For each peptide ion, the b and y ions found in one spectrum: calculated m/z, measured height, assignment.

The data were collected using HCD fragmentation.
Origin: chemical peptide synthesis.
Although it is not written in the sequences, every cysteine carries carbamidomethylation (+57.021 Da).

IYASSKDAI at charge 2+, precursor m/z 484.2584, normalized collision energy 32
  854.425 42 y8
  836.415 8 b8
  765.378 3 b7
  691.362 100 y7
  620.325 39 y6
  533.293 22 y5
  446.261 20 y4
  418.711 2 b8^2
  348.192 4 b3
  277.155 47 b2
  267.150 1 y5^2
  203.139 1 y2
  132.102 7 y1

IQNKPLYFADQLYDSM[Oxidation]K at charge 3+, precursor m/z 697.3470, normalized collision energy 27
  1606.746 7 y13
  1396.609 5 y11
  1318.679 8 b11
  1233.546 13 y10
  1190.620 13 b10
  1086.477 30 y9
  1075.594 10 b9
  1015.440 43 y8
  1004.556 17 b8
  988.975 7 y16^2
  924.945 26 y15^2
  900.413 20 y7
  898.946 2 b15^2
  867.924 6 y14^2
  857.488 34 b7
  855.430 2 b14^2
  803.877 8 y13^2
  772.355 57 y6
  716.385 10 b12^2
  694.425 13 b6
  659.843 27 b11^2
  659.271 100 y5
  617.276 7 y10^2
  595.814 22 b10^2
  538.300 12 b9^2
  508.224 4 y8^2
  502.782 12 b8^2
  496.207 30 y4
  484.288 4 b4
  450.710 2 y7^2
  429.248 10 b7^2
  386.681 3 y6^2
  381.180 23 y3
  356.193 7 b3
  330.139 2 y5^2
  294.148 7 y2
  242.150 35 b2
  147.113 9 y1

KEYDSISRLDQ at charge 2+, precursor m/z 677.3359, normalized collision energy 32
  1225.570 60 y10
  1207.595 12 b10
  1096.527 100 y9
  1092.568 3 b9
  979.484 2 b8
  933.464 36 y8
  818.437 52 y7
  736.351 4 b6
  731.405 12 y6
  618.321 18 y5
  604.301 33 b10^2
  546.788 4 b9^2
  536.235 15 b4
  531.289 5 y4
  490.246 3 b8^2
  421.208 9 b3
  262.103 3 y2
  258.145 9 b2
  147.076 6 y1

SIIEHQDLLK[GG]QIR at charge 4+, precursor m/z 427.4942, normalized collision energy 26
  999.595 2 y7
  936.479 4 b8
  884.568 2 y6
  823.394 4 b7
  771.484 14 y5
  753.923 2 y11^2
  708.367 4 b6
  697.381 31 y10^2
  658.399 60 y4
  632.860 38 y9^2
  564.330 2 y8^2
  540.646 5 y12^3
  502.951 100 y11^3
  442.787 10 y6^2
  422.242 9 y9^3
  416.262 60 y3
  412.201 1 b7^2
  386.245 18 y5^2
  354.687 16 b6^2
  329.703 17 y4^2
  314.207 3 b3
  288.203 26 y2
  201.123 46 b2
  175.119 24 y1

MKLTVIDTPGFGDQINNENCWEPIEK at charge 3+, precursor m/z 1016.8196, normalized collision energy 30
  1616.835 1 b15
  1545.700 3 y12
  1503.751 3 b14
  1432.616 14 y11
  1375.693 4 b13
  1318.573 7 y10
  1204.530 7 y9
  1203.644 5 b11
  1124.502 1 y19^2
  1075.488 19 y8
  1073.979 9 y18^2
  1056.576 3 b10
  961.445 9 y7
  902.502 15 b8
  865.943 1 b16^2
  801.414 17 y6
  752.379 3 b14^2
  688.350 4 b13^2
  686.427 11 b6
  615.335 13 y5
  573.343 13 b5
  486.292 100 y4
  474.274 4 b4
  389.239 4 y3
  373.227 7 b3
  276.155 18 y2
  260.143 7 b2
  147.113 6 y1

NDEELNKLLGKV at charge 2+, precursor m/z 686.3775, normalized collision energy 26
  1257.705 4 y11
  1142.678 31 y10
  1126.574 34 b10
  1069.552 100 b9
  1013.635 39 y9
  956.468 44 b8
  884.593 53 y8
  843.384 12 b7
  771.509 43 y7
  715.289 11 b6
  657.466 16 y6
  629.356 34 y11^2
  627.838 24 b11^2
  601.246 13 b5
  571.843 60 y10^2
  529.371 18 y5
  507.321 6 y9^2
  488.162 51 b4
  416.287 34 y4
  359.120 48 b3
  303.203 84 y3
  246.181 29 y2
  230.077 57 b2
  118.086 2 y1

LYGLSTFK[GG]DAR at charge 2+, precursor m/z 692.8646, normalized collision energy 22
  1271.638 3 y10
  1210.610 4 b10
  1139.573 26 b9
  1108.575 74 y9
  1051.553 10 y8
  1024.546 8 b8
  938.469 100 y7
  851.437 33 y6
  782.408 3 b7
  750.389 25 y5
  636.323 52 y10^2
  635.340 5 b6
  603.321 18 y4
  554.791 80 y9^2
  534.292 8 b5
  526.280 7 y8^2
  469.738 5 y7^2
  447.260 27 b4
  426.222 1 y6^2
  361.183 12 y3
  334.176 49 b3
  277.155 33 b2
  246.156 41 y2
  175.119 6 y1

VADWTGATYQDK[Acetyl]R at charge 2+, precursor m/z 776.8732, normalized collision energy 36
  1453.671 2 y12
  1382.634 8 y11
  1267.607 13 y10
  1081.527 76 y9
  980.480 100 y8
  923.458 20 y7
  852.421 38 y6
  751.373 24 y5
  588.310 14 y4
  573.267 1 b5
  472.219 3 b4
  460.251 10 y3
  345.224 79 y2
  286.140 39 b3
  175.119 16 y1
  171.113 18 b2

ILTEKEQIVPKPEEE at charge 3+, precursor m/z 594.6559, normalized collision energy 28
  1197.600 3 y10
  1068.557 2 y9
  1054.614 4 b9
  955.546 19 b8
  940.499 4 y8
  842.462 20 b7
  834.938 25 y14^2
  827.415 17 y7
  817.954 9 b14^2
  778.396 82 y13^2
  753.432 2 b13^2
  728.346 100 y6
  727.872 5 y12^2
  714.403 2 b6
  663.351 11 y11^2
  631.293 4 y5
  527.811 1 b9^2
  503.198 45 y4
  478.277 7 b8^2
  457.266 2 b4
  421.735 7 b7^2
  414.211 3 y7^2
  364.677 15 y6^2
  328.223 3 b3
  277.103 2 y2
  227.175 31 b2
  148.060 22 y1